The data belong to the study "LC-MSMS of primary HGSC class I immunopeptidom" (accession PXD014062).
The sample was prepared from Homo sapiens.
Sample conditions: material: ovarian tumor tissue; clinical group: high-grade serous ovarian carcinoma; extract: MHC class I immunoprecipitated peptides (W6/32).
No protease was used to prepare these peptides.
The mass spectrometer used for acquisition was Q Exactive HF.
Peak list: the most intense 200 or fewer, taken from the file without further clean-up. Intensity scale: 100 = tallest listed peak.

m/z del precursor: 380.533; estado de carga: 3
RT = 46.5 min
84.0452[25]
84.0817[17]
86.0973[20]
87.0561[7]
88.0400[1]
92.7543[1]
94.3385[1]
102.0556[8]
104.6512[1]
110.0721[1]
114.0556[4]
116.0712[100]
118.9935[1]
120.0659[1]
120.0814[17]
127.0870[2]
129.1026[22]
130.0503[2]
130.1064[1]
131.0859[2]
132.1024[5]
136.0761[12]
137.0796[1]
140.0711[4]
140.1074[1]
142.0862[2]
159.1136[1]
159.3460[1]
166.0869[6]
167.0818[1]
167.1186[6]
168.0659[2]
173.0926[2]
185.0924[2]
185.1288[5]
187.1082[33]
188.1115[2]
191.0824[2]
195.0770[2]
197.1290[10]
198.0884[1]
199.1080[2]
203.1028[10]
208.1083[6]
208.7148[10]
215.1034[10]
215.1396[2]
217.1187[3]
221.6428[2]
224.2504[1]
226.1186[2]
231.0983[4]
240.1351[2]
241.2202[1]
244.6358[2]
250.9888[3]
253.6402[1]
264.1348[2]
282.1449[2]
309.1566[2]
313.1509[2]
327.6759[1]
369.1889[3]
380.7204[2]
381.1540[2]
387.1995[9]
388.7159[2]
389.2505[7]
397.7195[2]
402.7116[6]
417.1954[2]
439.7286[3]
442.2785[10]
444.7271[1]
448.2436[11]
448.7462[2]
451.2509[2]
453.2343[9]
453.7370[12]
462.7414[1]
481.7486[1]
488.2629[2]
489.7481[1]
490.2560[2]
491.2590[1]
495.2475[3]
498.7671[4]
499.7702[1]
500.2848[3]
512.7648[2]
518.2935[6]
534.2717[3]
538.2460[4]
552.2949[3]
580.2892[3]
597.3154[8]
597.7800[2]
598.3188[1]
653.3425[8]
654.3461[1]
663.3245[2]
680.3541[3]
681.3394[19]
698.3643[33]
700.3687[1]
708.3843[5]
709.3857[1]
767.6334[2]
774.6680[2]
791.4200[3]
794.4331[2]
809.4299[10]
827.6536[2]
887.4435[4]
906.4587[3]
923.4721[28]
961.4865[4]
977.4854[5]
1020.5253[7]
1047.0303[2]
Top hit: TERFFKNTP, confident, 99%
Theoretical neutral mass: 1138.5771 Da
Bonds covered: 7 of 8
Protein: Eukaryotic translation initiation factor 3 subunit L (EIF3L, Q9Y262)
Protein positions: 103-111
Taxon: Homo sapiens
Measured neutral mass: 1138.577 Da
Assigned peaks: y1+ = 116.0712; y2+ = 217.1187; b2+ = 231.0983; b3+ = 387.1995; b4+ = 534.2717; b5+ = 681.3394; b6+ = 809.4299; b7+ = 923.4721; b8++ = 512.7648; y2-H2O+ = 199.1080; y3-H2O+ = 313.1509; y8-H2O+ = 1020.5253; b3-H2O+ = 369.1889; b5-H2O+ = 663.3245; b6-H2O+ = 791.4200; b7-NH3+ = 906.4587; b7-H2O++ = 453.2343; b7-NH3++ = 453.7370; a2+ = 203.1028; a5+ = 653.3425; int. FKNT = 491.2590; int. ERFF = 580.2892; E-H2O immonium = 84.0452; K-NH3 immonium = 84.0817; N immonium = 87.0561; E immonium = 102.0556; F immonium = 120.0814; a5+ 13C = 654.3461